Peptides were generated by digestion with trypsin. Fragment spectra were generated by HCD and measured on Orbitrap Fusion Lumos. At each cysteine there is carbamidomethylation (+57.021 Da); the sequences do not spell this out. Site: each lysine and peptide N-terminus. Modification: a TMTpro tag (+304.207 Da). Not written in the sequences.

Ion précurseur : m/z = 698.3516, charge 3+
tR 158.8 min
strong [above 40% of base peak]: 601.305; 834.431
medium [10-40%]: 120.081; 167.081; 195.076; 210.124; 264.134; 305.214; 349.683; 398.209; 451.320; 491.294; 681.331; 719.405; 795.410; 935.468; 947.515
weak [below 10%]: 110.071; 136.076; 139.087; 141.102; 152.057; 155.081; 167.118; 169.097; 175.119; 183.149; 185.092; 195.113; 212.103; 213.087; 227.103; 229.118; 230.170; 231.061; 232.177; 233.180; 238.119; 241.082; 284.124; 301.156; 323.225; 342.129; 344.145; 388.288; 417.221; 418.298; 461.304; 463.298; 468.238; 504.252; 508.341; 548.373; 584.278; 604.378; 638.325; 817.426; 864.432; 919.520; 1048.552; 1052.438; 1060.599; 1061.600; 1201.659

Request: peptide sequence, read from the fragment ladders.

From precursor m/z 698.3516 and charge 3+, the neutral mass comes to 2092.033 Da.

y ions in order from the C-terminus, measured from water plus a proton (19.018):
y1 175.119: +156.101 = R
y 417.221: +242.102 = a gap consistent with N + Q
y 504.252: +87.031 = S
y 601.305: +97.053 = P
y 795.410: +194.105 = tentatively P + P
From the last y ion to the whole peptide (MH+): 1297.63 = a gap, not read here

The b series goes from the N-terminus, and its starting value is a proton (1.007):
b1 491.294: +490.287 = W with the terminal +304.21
b2 604.378: +113.084 = L/I
b3 719.405: +115.027 = D
b4 834.431: +115.026 = D
b5 947.515: +113.084 = L/I
b6 1060.599: +113.084 = L/I

Given the precursor mass, the b ion at 1060.599 and the y ion at 795.410 break bonds that are 238.04 apart: a gap, not read here

These singly charged ions give only part of the sequence: WLDDLL(238.04 Da)(194.105 Da)PS(242.102 Da)R. Any L could be I.

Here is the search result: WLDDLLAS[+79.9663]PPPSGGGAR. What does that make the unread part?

AS[+79.9663] weighs 238.035, for the gap of 238.04.
PP weighs 194.106, for the gap of 194.105.
GGGA weighs 242.102, for the gap of 242.102.
Calculated mass 2092.032 Da; observed 2092.033 Da.

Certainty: 99%
Matched peaks: 167.081 (internal PS-18), 167.118 (internal PP-28), 175.119 (y1), 185.092 (internal PS), 195.113 (internal PP), 229.118 (internal LD), 231.061 (internal DD), 301.156 (y7^2), 305.214 (whole tag), 344.145 (internal LDD), 349.683 (y8^2), 398.209 (y9^2), 417.221 (y5), 463.298 (a1), 468.238 (y11-98^2), 491.294 (b1), 504.252 (y6), 584.278 (y7-17), 601.305 (y7), 604.378 (b2), 681.331 (y8-17), 719.405 (b3), 795.410 (y9), 834.431 (b4), 864.432 (y10-98), 919.520 (a5), 935.468 (y11-98), 947.515 (b5), 1048.552 (y12-98), 1060.599 (b6), 1061.600 (b6 iso1)